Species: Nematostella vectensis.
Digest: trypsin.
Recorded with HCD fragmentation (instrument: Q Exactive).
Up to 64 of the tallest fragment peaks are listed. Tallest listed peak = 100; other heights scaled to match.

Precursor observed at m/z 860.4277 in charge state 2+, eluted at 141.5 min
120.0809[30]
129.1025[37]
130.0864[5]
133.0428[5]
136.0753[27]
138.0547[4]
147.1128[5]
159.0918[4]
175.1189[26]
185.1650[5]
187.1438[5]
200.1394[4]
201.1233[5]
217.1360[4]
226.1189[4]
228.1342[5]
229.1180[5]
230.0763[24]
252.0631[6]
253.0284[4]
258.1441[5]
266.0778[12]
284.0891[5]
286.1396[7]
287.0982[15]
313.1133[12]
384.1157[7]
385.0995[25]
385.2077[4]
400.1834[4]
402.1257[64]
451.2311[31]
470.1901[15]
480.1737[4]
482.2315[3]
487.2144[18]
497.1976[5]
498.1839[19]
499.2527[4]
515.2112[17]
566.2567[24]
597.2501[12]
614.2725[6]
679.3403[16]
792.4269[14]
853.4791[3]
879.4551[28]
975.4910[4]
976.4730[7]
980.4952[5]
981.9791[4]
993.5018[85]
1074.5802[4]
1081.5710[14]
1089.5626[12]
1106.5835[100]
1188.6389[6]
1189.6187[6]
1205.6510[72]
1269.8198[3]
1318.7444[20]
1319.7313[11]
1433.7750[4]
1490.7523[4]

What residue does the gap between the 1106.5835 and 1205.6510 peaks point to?
The distance between the peaks is 99.0675, which fits the residue mass of valine (V), 99.0684.

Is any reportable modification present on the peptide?
Modifications to report: none.

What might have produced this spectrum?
{"DNGDIVLNSLLDFER": 0.99}

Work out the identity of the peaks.
120.0809 = imm. F; 175.1189 = y(1); 200.1394 = int(LN-CO); 201.1233 = int(SL); 228.1342 = int(LN); 229.1180 = int(DI); 230.0763 = b(2); 286.1396 = int(GDI); 287.0982 = b(3); 384.1157 = b(4)-H2O; 385.0995 = b(4)-NH3; 385.2077 = int(GDIV); 400.1834 = int(NGDI); 402.1257 = b(4); 451.2311 = y(3); 487.2144 = a(5); 497.1976 = b(5)-H2O; 498.1839 = b(5)-NH3; 515.2112 = b(5); 566.2567 = y(4); 597.2501 = b(6)-NH3; 614.2725 = b(6); 679.3403 = y(5); 792.4269 = y(6); 879.4551 = y(7); 975.4910 = y(8)-H2O; 976.4730 = y(8)-NH3; 993.5018 = y(8); 1089.5626 = y(9)-NH3; 1106.5835 = y(9); 1188.6389 = y(10)-NH3; 1205.6510 = y(10); 1318.7444 = y(11); 1433.7750 = y(12)

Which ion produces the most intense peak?
The peak at m/z 1106.5835 is the ion y(9), which here means the last 9 residues (LNSLLDFER), charge 1+.